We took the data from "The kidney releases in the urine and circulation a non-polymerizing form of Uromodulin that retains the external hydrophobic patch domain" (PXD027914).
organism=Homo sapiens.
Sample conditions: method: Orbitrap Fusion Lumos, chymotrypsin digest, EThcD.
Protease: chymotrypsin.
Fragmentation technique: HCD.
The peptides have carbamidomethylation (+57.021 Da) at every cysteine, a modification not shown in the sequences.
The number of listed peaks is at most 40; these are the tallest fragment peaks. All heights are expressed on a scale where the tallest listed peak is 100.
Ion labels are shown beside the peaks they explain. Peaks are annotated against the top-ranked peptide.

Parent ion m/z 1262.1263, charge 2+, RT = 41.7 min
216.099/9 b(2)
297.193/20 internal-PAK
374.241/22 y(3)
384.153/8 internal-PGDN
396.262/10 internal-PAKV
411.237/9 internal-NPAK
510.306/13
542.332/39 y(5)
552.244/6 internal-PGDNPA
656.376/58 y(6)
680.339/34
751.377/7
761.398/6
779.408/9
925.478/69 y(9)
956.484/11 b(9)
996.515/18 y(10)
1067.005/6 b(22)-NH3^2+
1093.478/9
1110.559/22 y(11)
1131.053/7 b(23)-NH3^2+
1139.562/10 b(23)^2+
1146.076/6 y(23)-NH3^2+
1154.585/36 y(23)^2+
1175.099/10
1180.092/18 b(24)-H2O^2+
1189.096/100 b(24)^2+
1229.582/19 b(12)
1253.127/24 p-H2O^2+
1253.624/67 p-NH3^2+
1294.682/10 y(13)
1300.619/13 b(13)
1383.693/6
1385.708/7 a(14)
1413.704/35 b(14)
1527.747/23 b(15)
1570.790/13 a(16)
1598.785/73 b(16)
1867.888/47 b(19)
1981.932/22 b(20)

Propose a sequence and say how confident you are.
SQPISEASRGSEAINAPGDNPAKVQ, 99%

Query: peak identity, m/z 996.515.
The signal at m/z 996.515 is annotated y(10): the last 10 residues (APGDNPAKVQ), charge 1+.

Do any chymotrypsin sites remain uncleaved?
No missed sites.

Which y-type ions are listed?
y3, y5, y6, y9, y10, y11, y13 and y23.